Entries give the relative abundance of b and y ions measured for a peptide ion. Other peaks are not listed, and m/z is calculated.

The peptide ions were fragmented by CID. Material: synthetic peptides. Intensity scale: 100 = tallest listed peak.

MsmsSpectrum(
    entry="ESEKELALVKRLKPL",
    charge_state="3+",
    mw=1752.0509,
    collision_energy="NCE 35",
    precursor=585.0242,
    ms2=[(179.128, 1, "y3^2"), (217.082, 1, "b2"), (229.155, 24, "y2"), (302.135, 1, "b5^2"), (313.721, 2, "y5^2"), (346.124, 1, "b3"), (357.250, 2, "y3"), (377.769, 3, "y6^2"), (394.195, 1, "b7^2"), (427.303, 5, "y7^2"), (470.334, 23, "y4"), (474.219, 2, "b4"), (483.845, 7, "y8^2"), (500.271, 2, "b9^2"), (519.363, 19, "y9^2"), (564.319, 6, "b10^2"), (575.905, 12, "y10^2"), (603.262, 1, "b5"), (626.435, 4, "y5"), (640.427, 27, "y11^2"), (642.370, 5, "b11^2"), (698.912, 6, "b12^2"), (704.474, 16, "y12^2"), (716.346, 1, "b6"), (754.530, 100, "y6"), (762.959, 39, "b13^2"), (768.995, 7, "y13^2"), (787.383, 1, "b7"), (811.485, 11, "b14^2"), (812.511, 4, "y14^2"), (853.598, 6, "y7"), (900.467, 1, "b8"), (966.682, 4, "y8"), (999.536, 1, "b9"), (1037.719, 1, "y9"), (1127.631, 1, "b10"), (1150.803, 1, "y10"), (1279.846, 1, "y11"), (1283.732, 1, "b11"), (1396.816, 1, "b12"), (1407.941, 1, "y12"), (1524.911, 1, "b13")]
)

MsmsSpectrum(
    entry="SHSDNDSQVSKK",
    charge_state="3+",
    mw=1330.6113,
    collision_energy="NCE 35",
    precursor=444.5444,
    ms2=[(138.108, 1, "y2^2"), (147.113, 1, "y1"), (225.098, 6, "b2"), (271.104, 1, "b5^2"), (295.187, 2, "y5^2"), (312.130, 2, "b3"), (328.617, 1, "b6^2"), (338.703, 19, "y6^2"), (362.240, 7, "y3"), (372.133, 1, "b7^2"), (396.217, 12, "y7^2"), (427.157, 100, "b4"), (436.162, 30, "b8^2"), (453.238, 4, "y8^2"), (461.308, 16, "y4"), (554.267, 22, "y10^2"), (589.367, 3, "y5"), (593.260, 1, "b11^2"), (622.797, 1, "y11^2"), (656.227, 7, "b6"), (676.399, 1, "y6"), (743.259, 1, "b7"), (871.318, 1, "b8"), (970.386, 1, "b9"), (1057.418, 1, "b10")]
)

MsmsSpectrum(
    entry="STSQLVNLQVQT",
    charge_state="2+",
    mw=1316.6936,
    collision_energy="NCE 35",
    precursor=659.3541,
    ms2=[(248.124, 4, "y2"), (276.119, 1, "b3"), (347.193, 3, "y3"), (404.178, 3, "b4"), (475.251, 12, "y4"), (517.262, 10, "b5"), (588.335, 28, "y5"), (616.330, 100, "b6"), (702.378, 98, "y6"), (730.373, 11, "b7"), (801.446, 16, "y7"), (843.457, 16, "b8"), (914.531, 8, "y8"), (971.516, 13, "b9"), (1042.589, 2, "y9"), (1070.584, 10, "b10"), (1129.621, 3, "y10"), (1198.643, 1, "b11")]
)

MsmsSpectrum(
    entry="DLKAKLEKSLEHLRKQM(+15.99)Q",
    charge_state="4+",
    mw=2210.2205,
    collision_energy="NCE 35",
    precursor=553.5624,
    ms2=[(179.110, 2, "b3^2"), (186.120, 3, "b5^3"), (229.118, 10, "b2"), (236.127, 1, "y5^3"), (266.829, 1, "b7^3"), (294.112, 7, "y2"), (319.508, 1, "y7^3"), (335.218, 4, "b6^2"), (353.687, 4, "y5^2"), (357.213, 5, "b3"), (376.233, 3, "b10^3"), (400.217, 4, "y9^3"), (410.229, 7, "y6^2"), (419.247, 2, "b11^3"), (422.170, 8, "y3"), (428.250, 10, "b4"), (429.228, 6, "y10^3"), (463.787, 23, "b8^2"), (464.933, 6, "b12^3"), (478.758, 46, "y7^2"), (502.628, 10, "b13^3"), (507.303, 6, "b9^2"), (514.940, 21, "y12^3"), (543.280, 19, "y8^2"), (556.345, 2, "b5"), (599.822, 25, "y9^2"), (628.366, 20, "b11^2"), (640.046, 4, "b16^3"), (643.338, 100, "y10^2"), (669.429, 11, "b6"), (696.896, 6, "b12^2"), (706.366, 14, "y5"), (707.385, 55, "y11^2"), (753.438, 2, "b13^2"), (771.906, 16, "y12^2"), (798.472, 6, "b7"), (819.451, 3, "y6"), (828.448, 17, "y13^2"), (831.489, 2, "b14^2"), (892.496, 5, "y14^2"), (895.536, 2, "b15^2"), (926.567, 1, "b8"), (928.015, 9, "y15^2"), (956.509, 1, "y7"), (959.565, 4, "b16^2"), (1013.599, 1, "b9"), (1085.552, 1, "y8"), (1126.683, 1, "b10"), (1255.726, 1, "b11")]
)

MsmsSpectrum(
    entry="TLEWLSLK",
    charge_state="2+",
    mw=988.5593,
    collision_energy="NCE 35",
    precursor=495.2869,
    ms2=[(147.113, 1, "y1"), (215.139, 23, "b2"), (260.197, 1, "y2"), (323.700, 1, "y5^2"), (344.182, 6, "b3"), (347.229, 8, "y3"), (388.221, 1, "y6^2"), (444.763, 2, "y7^2"), (460.313, 4, "y4"), (530.261, 2, "b4"), (643.345, 3, "b5"), (646.392, 20, "y5"), (730.377, 1, "b6"), (775.435, 100, "y6"), (843.461, 1, "b7"), (888.519, 1, "y7")]
)

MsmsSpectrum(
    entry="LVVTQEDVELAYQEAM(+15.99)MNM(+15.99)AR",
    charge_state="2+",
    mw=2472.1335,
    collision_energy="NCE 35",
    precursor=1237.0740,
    ms2=[(393.191, 5, "y3"), (413.276, 1, "b4"), (507.234, 19, "y4"), (541.334, 4, "b5"), (638.275, 28, "y5"), (670.377, 6, "b6"), (674.278, 2, "y11^2"), (730.820, 1, "y12^2"), (785.310, 33, "y6"), (785.404, 33, "b7"), (795.341, 3, "y13^2"), (856.347, 40, "y7"), (884.472, 9, "b8"), (902.389, 2, "y15^2"), (985.390, 62, "y8"), (1013.515, 31, "b9"), (1030.940, 2, "y17^2"), (1081.464, 10, "y18^2"), (1113.449, 58, "y9"), (1126.599, 23, "b10"), (1130.998, 3, "y19^2"), (1180.532, 14, "y20^2"), (1197.636, 59, "b11"), (1276.512, 100, "y10"), (1347.549, 57, "y11"), (1360.699, 18, "b12"), (1460.633, 26, "y12"), (1488.758, 6, "b13"), (1589.676, 29, "y13"), (1617.801, 9, "b14"), (1688.744, 9, "y14"), (1688.838, 9, "b15"), (1803.771, 4, "y15"), (1835.873, 6, "b16"), (1932.814, 1, "y16"), (1966.914, 3, "b17")]
)

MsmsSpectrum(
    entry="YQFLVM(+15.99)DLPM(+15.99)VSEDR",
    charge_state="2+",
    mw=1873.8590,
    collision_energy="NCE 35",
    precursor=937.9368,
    ms2=[(290.146, 2, "y2"), (292.129, 6, "b2"), (419.188, 4, "y3"), (425.192, 1, "y7^2"), (439.198, 11, "b3"), (506.221, 28, "y4"), (552.282, 6, "b4"), (605.289, 11, "y5"), (651.350, 11, "b5"), (718.842, 1, "y12^2"), (752.324, 5, "y6"), (792.376, 33, "y13^2"), (798.385, 5, "b6"), (849.377, 100, "y7"), (856.405, 1, "y14^2"), (913.412, 10, "b7"), (962.461, 20, "y8"), (1026.496, 48, "b8"), (1077.488, 19, "y9"), (1123.549, 1, "b9"), (1224.524, 45, "y10"), (1270.585, 4, "b10"), (1323.592, 24, "y11"), (1369.653, 17, "b11"), (1436.676, 12, "y12"), (1456.685, 4, "b12"), (1583.744, 9, "y13"), (1585.728, 3, "b13"), (1700.755, 2, "b14")]
)

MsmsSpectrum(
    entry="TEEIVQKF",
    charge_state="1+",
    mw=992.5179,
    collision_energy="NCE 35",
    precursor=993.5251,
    ms2=[(294.181, 10, "y2"), (360.140, 53, "b3"), (422.240, 41, "y3"), (473.224, 90, "b4"), (521.308, 37, "y4"), (572.293, 100, "b5"), (634.392, 41, "y5"), (700.351, 90, "b6"), (763.435, 64, "y6"), (828.446, 54, "b7"), (892.477, 2, "y7")]
)

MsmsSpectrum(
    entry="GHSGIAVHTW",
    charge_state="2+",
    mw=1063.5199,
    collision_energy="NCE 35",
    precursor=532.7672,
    ms2=[(195.088, 64, "b2"), (205.097, 8, "y1"), (262.135, 1, "b6^2"), (282.120, 19, "b3"), (306.145, 42, "y2"), (307.158, 4, "y5^2"), (339.141, 4, "b4"), (380.198, 19, "b8^2"), (392.211, 1, "y7^2"), (430.722, 82, "b9^2"), (443.204, 34, "y3"), (452.225, 25, "b5"), (504.257, 5, "y9^2"), (523.262, 7, "b6"), (542.272, 4, "y4"), (613.309, 32, "y5"), (622.331, 32, "b7"), (726.393, 7, "y6"), (759.390, 42, "b8"), (783.415, 55, "y7"), (860.437, 6, "b9"), (870.447, 100, "y8")]
)

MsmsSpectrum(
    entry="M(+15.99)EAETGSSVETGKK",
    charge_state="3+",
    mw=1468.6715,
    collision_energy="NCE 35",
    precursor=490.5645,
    ms2=[(147.113, 1, "y1"), (217.142, 1, "y4^2"), (275.208, 1, "y2"), (277.085, 12, "b2"), (281.663, 1, "y5^2"), (331.198, 6, "y6^2"), (332.229, 6, "y3"), (348.122, 7, "b3"), (374.714, 10, "y7^2"), (418.230, 6, "y8^2"), (433.277, 15, "y4"), (446.740, 50, "y9^2"), (477.165, 6, "b4"), (497.264, 16, "y10^2"), (561.786, 73, "y11^2"), (562.320, 73, "y5"), (578.213, 2, "b5"), (597.304, 100, "y12^2"), (635.234, 4, "b6"), (661.825, 28, "y13^2"), (662.290, 22, "b13^2"), (722.266, 2, "b7"), (748.420, 6, "y7"), (809.298, 3, "b8"), (835.452, 2, "y8"), (892.473, 2, "y9"), (908.367, 1, "b9"), (993.521, 1, "y10"), (1037.409, 1, "b10"), (1122.564, 1, "y11"), (1138.457, 1, "b11"), (1195.478, 1, "b12")]
)